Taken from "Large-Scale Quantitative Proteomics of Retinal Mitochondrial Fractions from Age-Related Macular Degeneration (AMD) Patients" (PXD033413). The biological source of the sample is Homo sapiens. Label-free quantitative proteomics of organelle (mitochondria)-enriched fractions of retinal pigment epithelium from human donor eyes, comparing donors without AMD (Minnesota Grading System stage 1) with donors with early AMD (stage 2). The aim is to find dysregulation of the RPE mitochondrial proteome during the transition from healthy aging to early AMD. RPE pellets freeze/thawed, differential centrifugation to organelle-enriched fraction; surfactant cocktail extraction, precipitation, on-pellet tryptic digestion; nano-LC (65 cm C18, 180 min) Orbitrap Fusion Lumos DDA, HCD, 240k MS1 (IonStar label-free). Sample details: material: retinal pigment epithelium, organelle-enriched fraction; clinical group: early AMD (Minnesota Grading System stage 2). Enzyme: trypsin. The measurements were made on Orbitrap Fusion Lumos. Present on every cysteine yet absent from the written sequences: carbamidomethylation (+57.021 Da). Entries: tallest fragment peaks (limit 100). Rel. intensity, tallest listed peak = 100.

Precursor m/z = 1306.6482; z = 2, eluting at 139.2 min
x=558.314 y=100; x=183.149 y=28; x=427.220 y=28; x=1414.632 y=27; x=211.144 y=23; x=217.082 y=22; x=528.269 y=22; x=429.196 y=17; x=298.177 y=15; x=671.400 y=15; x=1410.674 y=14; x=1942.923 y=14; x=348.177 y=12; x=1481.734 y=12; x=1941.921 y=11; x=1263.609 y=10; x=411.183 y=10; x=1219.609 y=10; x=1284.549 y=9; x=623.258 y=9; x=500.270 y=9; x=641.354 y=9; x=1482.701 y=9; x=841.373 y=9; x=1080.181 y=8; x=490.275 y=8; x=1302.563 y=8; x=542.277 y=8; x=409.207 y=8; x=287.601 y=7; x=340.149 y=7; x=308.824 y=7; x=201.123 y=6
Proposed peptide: EVEAVIPDHCIFASNTSALPISEI
Match probability: 90%
Calculated mass: 2611.2840 Da
Precursor mass error: -0.8 ppm
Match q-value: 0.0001
Taxon: Homo sapiens
Residues whose order the peaks leave open: E1-A4, P7-I11, S14-A18, P20-I21, S22-I24
Fragment assignments:
int(IP-CO)	183.149
a2	201.123
int(IP)	211.144
int(SE)	217.082
int(PIS)	298.177
b3-H2O	340.149
y3	348.177
b4-H2O	411.183
int(PISE)	427.220
b4	429.196
a5	500.270
b5	528.269
y5	558.314
int(PDHCI)	623.258
b6	641.354
y6	671.400
b11	1263.609
b12	1410.674
b13	1481.734
b18	1941.921
b18 13C	1942.923